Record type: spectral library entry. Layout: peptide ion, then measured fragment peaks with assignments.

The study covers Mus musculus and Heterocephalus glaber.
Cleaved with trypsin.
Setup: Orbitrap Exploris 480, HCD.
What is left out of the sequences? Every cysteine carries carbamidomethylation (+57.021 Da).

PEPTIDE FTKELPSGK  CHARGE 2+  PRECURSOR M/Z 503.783
- [120.081,0.73] <Imm-F>
- [129.102,0.74] <y1-H2O>
- [130.087,0.09] <y1-NH3>
- [147.113,0.14] <y1>
- [175.120,0.05]
- [176.107,0.26]
- [186.123,0.05] <y2-H2O>
- [204.135,0.20] <y2>
- [212.138,0.04] <internal-TK-H2O>
- [221.129,0.48] <a2>
- [227.944,0.41]
- [230.151,0.14] <internal-TK>
- [240.134,0.04]
- [249.124,0.18] <b2>
- [291.166,0.10] <y3>
- [352.202,0.05]
- [359.201,0.05]
- [370.210,0.09] <y4-H2O>
- [371.214,0.19] <y7-NH3^2>
- [377.215,0.04] <b3>
- [379.725,0.37] <y7^2>
- [388.219,1.00] <y4>
- [421.244,0.08] <y8-H2O^2>
- [430.249,0.36] <y8^2>
- [456.232,0.07]
- [483.291,0.07] <y5-H2O>
- [485.281,0.07]
- [488.252,0.08] <b4-H2O>
- [494.777,0.11] <precursor-H2O^2>
- [501.302,0.40] <y5>
- [506.262,0.15] <b4>
- [569.319,0.07]
- [586.333,0.06]
- [591.344,0.05]
- [612.335,0.12] <y6-H2O>
- [619.346,0.14] <b5>
- [630.345,0.66] <y6>
- [758.441,0.84] <y7>
- [859.492,0.27] <y8>
- [860.481,0.13]
Posterior probability: 0.99

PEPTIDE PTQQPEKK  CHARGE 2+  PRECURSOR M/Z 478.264
- [129.102,0.39] <y1-H2O>
- [129.430,0.06]
- [130.087,0.13] <y1-NH3>
- [147.114,0.27] <y1>
- [171.113,0.46] <a2>
- [199.108,0.27] <b2>
- [227.104,0.17] <internal-PE>
- [227.935,0.46]
- [227.966,0.14]
- [240.105,0.11]
- [257.127,0.07] <internal-QQ>
- [275.209,0.25] <y2>
- [309.156,0.14] <b3-H2O>
- [327.165,0.12] <b3>
- [340.969,0.08]
- [344.193,0.11]
- [355.199,0.32] <internal-PEK>
- [425.441,0.08]
- [429.737,0.22] <y7^2>
- [455.227,0.33] <b4>
- [469.746,0.12]
- [483.292,0.09] <y4-H2O>
- [501.304,0.88] <y4>
- [611.358,0.14] <y5-H2O>
- [612.336,0.27] <y5-NH3>
- [629.363,0.13] <y5>
- [681.325,0.12] <b6>
- [739.416,0.22] <y6-H2O>
- [740.395,0.27] <y6-NH3>
- [757.427,0.42] <y6>
- [758.413,0.08]
- [858.470,1.00] <y7>
- [868.452,0.15]
Posterior probability: 0.99